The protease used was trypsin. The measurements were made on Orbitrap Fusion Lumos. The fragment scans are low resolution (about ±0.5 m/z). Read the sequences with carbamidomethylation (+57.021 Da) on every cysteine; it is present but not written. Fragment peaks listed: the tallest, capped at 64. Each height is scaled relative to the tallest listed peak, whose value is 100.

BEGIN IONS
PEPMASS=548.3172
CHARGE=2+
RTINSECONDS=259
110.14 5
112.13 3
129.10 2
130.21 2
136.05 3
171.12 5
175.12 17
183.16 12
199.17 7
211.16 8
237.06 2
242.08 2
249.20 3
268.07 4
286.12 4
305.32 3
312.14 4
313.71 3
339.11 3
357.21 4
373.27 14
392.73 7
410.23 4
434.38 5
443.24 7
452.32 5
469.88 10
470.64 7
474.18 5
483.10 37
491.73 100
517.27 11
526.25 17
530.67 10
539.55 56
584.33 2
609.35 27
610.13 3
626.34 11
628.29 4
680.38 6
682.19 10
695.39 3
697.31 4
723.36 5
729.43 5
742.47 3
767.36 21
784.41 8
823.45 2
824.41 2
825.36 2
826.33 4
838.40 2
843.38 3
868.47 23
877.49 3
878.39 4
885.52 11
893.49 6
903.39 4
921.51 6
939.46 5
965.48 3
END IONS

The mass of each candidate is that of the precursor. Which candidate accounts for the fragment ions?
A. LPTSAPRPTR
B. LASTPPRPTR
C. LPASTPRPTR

It is A, LPTSAPRPTR.

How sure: near certain, 99%
Identified fragments: 175.12 (y1), 373.27 (y3), 626.34 (y5), 313.71 (y5(2+)), 697.31 (y6), 784.41 (y7), 392.73 (y7(2+)), 885.52 (y8), 443.24 (y8(2+)), 491.73 (y9(2+)), 211.16 (b2), 312.14 (b3), 723.36 (b7), 921.51 (b9), 609.35 (y5-NH3), 680.38 (y6-NH3), 767.36 (y7-NH3), 868.47 (y8-NH3), 965.48 (y9-NH3), 483.10 (y9-H2O(2+)), 452.32 (b5-H2O), 183.16 (a2), 695.39 (a7), 893.49 (a9), 539.55 (precursor-H2O(2+))